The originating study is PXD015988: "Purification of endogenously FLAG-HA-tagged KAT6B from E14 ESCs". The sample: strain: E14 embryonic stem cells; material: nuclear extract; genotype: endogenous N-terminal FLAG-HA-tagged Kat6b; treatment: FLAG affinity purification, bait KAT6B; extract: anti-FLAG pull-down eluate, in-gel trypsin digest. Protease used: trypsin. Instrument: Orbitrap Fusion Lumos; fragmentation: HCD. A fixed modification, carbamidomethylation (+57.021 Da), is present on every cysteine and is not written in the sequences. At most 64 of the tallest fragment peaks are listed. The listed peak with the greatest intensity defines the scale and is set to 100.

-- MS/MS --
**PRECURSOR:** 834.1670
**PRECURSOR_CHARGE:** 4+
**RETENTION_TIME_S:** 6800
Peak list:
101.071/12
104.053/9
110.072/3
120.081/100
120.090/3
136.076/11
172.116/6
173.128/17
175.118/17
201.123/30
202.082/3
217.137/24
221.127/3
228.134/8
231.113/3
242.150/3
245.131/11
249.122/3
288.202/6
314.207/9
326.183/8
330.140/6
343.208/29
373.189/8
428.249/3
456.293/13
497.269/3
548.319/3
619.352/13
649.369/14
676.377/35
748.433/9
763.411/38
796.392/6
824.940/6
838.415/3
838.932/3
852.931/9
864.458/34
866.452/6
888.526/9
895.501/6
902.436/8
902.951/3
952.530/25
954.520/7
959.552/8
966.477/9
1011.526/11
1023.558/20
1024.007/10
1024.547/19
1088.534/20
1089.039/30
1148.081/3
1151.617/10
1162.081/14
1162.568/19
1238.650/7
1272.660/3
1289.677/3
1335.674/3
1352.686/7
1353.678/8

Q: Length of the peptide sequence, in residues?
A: Its length is 29 residues.

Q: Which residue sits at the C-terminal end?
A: That is arginine (R).

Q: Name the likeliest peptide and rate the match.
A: MLQTDPTARPTIHELLNDEFFTSGYIPAR (0.99)

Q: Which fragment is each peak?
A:
- y1+, 175.12
- y3+, 343.21
- y4+, 456.29
- y5+, 619.35
- y6+, 676.38
- y7+, 763.41
- y8+, 864.46
- y9+, 1011.53
- y21++, 1238.65
- b2+, 245.13
- b3+, 373.19
- b14++, 796.39
- b15++, 852.93
- b18++, 1024.01
- b19++, 1088.53
- b20++, 1162.08
- y3-NH3+, 326.18
- y9-H2O++, 497.27
- a2+, 217.14
- int(FT-CO), 221.13
- int(LN), 228.13
- int(FT-H2O), 231.11
- int(LQ), 242.15
- int(FT), 249.12
- imm. Q, 101.07
- imm. M, 104.05
- imm. H, 110.07
- imm. F, 120.08
- imm. Y, 136.08
- b19++ isotope, 1089.04
Likely interfering peptide: SLINSQAGFVTM[Oxidation]ILR (2+, m/z 833.45): b2+ 201.12, y2+ 288.20, b3+ 314.21, b4+ 428.25, y4+ 548.32, y5+ 649.37, y6+ 748.43, y7+ 895.50, y8+ 952.53, y9+ 1023.56, y10+ 1151.62